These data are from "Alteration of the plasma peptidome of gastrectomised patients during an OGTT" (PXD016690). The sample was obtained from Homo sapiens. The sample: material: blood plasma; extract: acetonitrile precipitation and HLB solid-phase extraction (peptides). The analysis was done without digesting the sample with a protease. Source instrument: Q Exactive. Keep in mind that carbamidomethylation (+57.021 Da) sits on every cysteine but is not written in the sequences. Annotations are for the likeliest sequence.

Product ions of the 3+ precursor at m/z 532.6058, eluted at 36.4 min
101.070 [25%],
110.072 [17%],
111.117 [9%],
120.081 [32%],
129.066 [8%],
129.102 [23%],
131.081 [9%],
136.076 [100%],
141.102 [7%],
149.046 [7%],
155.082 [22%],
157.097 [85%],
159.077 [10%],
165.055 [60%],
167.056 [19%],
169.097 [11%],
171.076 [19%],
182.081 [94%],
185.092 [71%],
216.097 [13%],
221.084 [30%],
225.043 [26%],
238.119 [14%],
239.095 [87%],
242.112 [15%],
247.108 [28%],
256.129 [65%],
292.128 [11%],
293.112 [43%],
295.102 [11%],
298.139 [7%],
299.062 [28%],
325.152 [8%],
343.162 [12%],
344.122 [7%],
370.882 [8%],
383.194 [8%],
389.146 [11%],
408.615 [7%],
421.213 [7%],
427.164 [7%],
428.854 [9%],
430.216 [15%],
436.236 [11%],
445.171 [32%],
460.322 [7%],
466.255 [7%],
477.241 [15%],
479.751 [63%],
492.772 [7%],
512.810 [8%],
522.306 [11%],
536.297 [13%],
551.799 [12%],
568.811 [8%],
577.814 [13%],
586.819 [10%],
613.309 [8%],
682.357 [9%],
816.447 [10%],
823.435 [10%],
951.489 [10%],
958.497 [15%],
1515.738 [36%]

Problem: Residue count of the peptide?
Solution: 15 residues.

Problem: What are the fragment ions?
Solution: {"182.081": "y1 +Y", "185.092": "b2 +SP", "256.129": "b3 +A", "343.162": "b4 +S", "430.216": "b9++", "958.497": "b10 +V", "479.751": "b10++", "536.297": "b11++ +I", "586.819": "b12++ +T", "292.128": "y2-H2O", "293.112": "y2-NH3", "238.119": "b3-H2O", "325.152": "b4-H2O", "421.213": "b9-H2O++", "577.814": "b12-H2O++", "157.097": "a2", "131.081": "int(AS-CO)", "141.102": "int(PA-CO)", "159.077": "int(AS)", "169.097": "int(PA)", "216.097": "int(TN)", "101.070": "Imm-Q", "136.076": "Imm-Y"}

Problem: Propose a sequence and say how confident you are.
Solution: SPASSTTARVITNQY (confidence 99%)

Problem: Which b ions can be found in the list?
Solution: b2, b3, b4, b9, b10, b11 and b12.

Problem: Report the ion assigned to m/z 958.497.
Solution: The peak at m/z 958.497 is assigned to b10, which represents the first 10 residues (SPASSTTARV), charge 1+.

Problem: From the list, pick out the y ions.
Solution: y1.

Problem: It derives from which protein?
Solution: PDZ and LIM domain protein 1 (PDLIM1, O00151), residues 130 to 144.